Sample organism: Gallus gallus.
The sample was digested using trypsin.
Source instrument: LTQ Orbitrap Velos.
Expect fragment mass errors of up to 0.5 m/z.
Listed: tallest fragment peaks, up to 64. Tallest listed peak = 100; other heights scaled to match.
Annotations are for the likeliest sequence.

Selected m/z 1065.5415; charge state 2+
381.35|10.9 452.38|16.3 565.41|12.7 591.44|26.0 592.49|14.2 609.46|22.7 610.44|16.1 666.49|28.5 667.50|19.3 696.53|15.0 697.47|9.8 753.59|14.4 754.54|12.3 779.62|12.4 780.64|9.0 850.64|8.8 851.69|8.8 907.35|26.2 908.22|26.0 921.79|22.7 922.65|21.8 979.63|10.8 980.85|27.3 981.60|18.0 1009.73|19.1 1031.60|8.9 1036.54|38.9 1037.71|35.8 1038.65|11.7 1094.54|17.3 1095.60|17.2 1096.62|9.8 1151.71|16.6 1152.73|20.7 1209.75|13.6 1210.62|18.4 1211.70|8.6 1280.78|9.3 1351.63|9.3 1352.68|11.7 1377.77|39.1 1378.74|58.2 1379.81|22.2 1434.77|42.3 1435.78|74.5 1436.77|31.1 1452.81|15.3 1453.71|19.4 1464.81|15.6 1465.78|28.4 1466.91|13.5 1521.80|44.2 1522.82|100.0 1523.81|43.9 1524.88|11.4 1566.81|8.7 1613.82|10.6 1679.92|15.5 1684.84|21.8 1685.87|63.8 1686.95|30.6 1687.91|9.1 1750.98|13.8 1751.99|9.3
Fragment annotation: {"1521.80": "y15", "1434.77": "y14", "1377.77": "y13", "1036.54": "y10", "666.49": "y6", "591.44": "b5-H2O", "609.46": "b5", "1684.84": "y16", "1094.54": "b10", "1151.71": "y11", "452.38": "y4", "1464.81": "b14", "696.53": "b6", "753.59": "b7", "1209.75": "b11", "565.41": "y5", "779.62": "y7", "381.35": "y3", "979.63": "b9", "1280.78": "y12", "1351.63": "b13", "850.64": "y8 or b8"}
Best match: IGFKYSGPEDDAAITLAFSK
Est. probability: 99%
Alternative assignments: none in contention
Mods: none; Molecular formula: C98H148N22O31; Mass error: +0.2 ppm; Bonds covered: 13 of 19; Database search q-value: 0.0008; Neutral mass: 2129.068 Da